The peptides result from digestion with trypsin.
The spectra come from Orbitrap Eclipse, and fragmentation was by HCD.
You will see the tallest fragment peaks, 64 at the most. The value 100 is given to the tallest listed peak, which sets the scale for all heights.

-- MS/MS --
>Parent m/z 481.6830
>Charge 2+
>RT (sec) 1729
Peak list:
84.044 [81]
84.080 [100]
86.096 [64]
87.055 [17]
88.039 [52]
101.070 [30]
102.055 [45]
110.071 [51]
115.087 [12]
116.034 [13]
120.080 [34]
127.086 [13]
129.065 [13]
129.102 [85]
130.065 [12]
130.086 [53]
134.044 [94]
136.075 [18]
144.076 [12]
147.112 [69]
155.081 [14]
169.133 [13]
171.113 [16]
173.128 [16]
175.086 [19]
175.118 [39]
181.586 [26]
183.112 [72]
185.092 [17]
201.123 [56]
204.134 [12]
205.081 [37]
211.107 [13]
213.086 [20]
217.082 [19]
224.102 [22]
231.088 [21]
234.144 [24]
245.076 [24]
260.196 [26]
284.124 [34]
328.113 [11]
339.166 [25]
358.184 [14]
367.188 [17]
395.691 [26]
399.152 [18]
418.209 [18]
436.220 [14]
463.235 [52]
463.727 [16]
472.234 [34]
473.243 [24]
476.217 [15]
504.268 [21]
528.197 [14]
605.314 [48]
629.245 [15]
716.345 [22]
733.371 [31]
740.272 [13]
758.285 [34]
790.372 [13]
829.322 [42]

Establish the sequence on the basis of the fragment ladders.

From precursor m/z 481.6830 and charge 2+, the neutral mass comes to 961.351 Da.

b ladder, starting at 1.007 for a proton, read from the N-terminus:
b2 213.086: +212.079 = possibly D + P (order not shown)
b3 284.124: +71.038 = A
b4 399.152: +115.028 = D
b5 528.197: +129.045 = E
b6 629.245: +101.048 = T
b7 758.285: +129.040 = E
b8 829.322: +71.037 = A
What remains between the final b ion and the whole peptide (MH+, less water)? 115.03 = D

From these steps alone: <gap 212.079>ADETEAD.

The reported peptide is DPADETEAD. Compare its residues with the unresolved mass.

212.079 = DP (calculated 212.080)
Peptide mass: 961.351 Da (calculated).

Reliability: almost certain
Matched peaks: 84.044 is imm E-H2O; 88.039 is a1; 102.055 is imm E; 116.034 is y1-H2O; 134.044 is y1; 185.092 is a2; 205.081 is y2; 213.086 is b2; 284.124 is b3; 399.152 is b4; 528.197 is b5; 629.245 is b6; 740.272 is b7-H2O; 758.285 is b7; 829.322 is b8